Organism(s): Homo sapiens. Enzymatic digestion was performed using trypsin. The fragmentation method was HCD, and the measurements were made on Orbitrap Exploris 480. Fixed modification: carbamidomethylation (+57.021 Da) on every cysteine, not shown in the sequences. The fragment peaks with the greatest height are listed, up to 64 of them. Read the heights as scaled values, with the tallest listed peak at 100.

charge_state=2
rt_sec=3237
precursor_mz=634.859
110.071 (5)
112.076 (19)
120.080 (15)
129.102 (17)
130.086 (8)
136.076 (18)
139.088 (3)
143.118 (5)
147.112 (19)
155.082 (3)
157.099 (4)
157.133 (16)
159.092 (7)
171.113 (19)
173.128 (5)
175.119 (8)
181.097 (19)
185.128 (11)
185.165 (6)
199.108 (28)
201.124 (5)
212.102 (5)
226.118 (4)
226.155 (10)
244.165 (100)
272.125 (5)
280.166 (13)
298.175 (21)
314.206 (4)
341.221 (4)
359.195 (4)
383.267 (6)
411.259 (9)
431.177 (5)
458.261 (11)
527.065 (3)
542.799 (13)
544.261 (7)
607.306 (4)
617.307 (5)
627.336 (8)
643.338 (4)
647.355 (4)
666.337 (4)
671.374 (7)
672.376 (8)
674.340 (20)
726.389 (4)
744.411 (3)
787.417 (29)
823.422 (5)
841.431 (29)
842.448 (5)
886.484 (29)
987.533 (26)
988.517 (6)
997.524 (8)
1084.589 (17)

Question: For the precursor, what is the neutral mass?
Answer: By the relation M = (m/z − 1.00728) × 2, M is 1267.703 Da.

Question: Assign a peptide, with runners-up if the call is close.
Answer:
- IAPTVLTDVDPK: 0.99

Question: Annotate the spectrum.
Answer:
m/z 129.102: y1-H2O
m/z 130.086: y1-NH3
m/z 147.112: y1
m/z 157.133: a2
m/z 171.113: internal-PT-CO
m/z 173.128: internal-TV-CO
m/z 181.097: internal-PT-H2O
m/z 185.128: b2
m/z 199.108: internal-PT
m/z 201.124: internal-TV
m/z 226.155: y2-H2O
m/z 244.165: y2
m/z 280.166: internal-PTV-H2O
m/z 298.175: internal-PTV
m/z 314.206: internal-TVL
m/z 359.195: y3
m/z 411.259: internal-PTVL
m/z 431.177: internal-TDVD
m/z 458.261: y4
m/z 542.799: y10²⁺
m/z 627.336: internal-PTVLTD
m/z 674.340: y6
m/z 787.417: y7
m/z 886.484: y8
m/z 987.533: y9
m/z 1084.589: y10

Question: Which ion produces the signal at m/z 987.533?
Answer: The peak at m/z 987.533 is assigned to y9, which represents the last 9 residues (TVLTDVDPK), charge 1+.

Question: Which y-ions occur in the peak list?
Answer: y1, y2, y3, y4, y6, y7, y8, y9 and y10.